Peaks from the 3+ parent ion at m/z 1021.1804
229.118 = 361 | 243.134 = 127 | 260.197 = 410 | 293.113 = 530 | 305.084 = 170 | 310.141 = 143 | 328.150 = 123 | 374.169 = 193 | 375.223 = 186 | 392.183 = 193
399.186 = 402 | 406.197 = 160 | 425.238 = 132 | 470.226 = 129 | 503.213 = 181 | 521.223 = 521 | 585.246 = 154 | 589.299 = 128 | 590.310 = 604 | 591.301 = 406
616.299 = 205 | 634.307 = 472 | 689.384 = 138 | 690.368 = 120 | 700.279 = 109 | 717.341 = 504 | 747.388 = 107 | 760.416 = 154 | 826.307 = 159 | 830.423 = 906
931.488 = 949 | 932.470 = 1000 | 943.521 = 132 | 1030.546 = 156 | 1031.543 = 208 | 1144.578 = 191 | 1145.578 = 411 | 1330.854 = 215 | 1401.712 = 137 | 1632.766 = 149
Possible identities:
1. EVYELLTIPTEAADDGSLNVGNAVTNDLK (99%)
PTMs: none; Calculated mass: 3060.5139 Da; Error: +1.8 ppm; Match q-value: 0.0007; Protein match: Thioredoxin-like fold domain-containing protein (SMACR_05813, A0A8S8ZGF2); Protein's organism: Sordaria macrospora; Measured neutral mass: 3060.519 Da
What each peak is:
229.118 = 361 "b_2" | 243.134 = 127 "internal-EL" | 260.197 = 410 "y_2" | 293.113 = 530 "internal-YE" | 305.084 = 170 "?" | 310.141 = 143 "internal-PTE-H2O" | 328.150 = 123 "internal-PTE" | 374.169 = 193 "b_3-H2O" | 375.223 = 186 "y_3" | 392.183 = 193 "b_3"
399.186 = 402 "internal-PTEA" | 406.197 = 160 "internal-YEL" | 425.238 = 132 "?" | 470.226 = 129 "internal-PTEAA" | 503.213 = 181 "b_4-H2O" | 521.223 = 521 "b_4" | 585.246 = 154 "internal-PTEAAD" | 589.299 = 128 "?" | 590.310 = 604 "y_5" | 591.301 = 406 "?"
616.299 = 205 "b_5-H2O" | 634.307 = 472 "b_5" | 689.384 = 138 "y_6" | 690.368 = 120 "?" | 700.279 = 109 "?" | 717.341 = 504 "?" | 747.388 = 107 "b_6" | 760.416 = 154 "y_7" | 826.307 = 159 "?" | 830.423 = 906 "b_7-H2O"
931.488 = 949 "y_9" | 932.470 = 1000 "?" | 943.521 = 132 "b_8-H2O" | 1030.546 = 156 "y_10" | 1031.543 = 208 "?" | 1144.578 = 191 "y_11" | 1145.578 = 411 "?" | 1330.854 = 215 "?" | 1401.712 = 137 "y_14" | 1632.766 = 149 "?"

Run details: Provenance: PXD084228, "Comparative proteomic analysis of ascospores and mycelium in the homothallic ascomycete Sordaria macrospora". The sample comes from Sordaria macrospora. Experimental condition: genotype: wild type; medium: SWG medium. The protease used was trypsin. Precursors were fragmented using HCD; instrument: Q Exactive HF.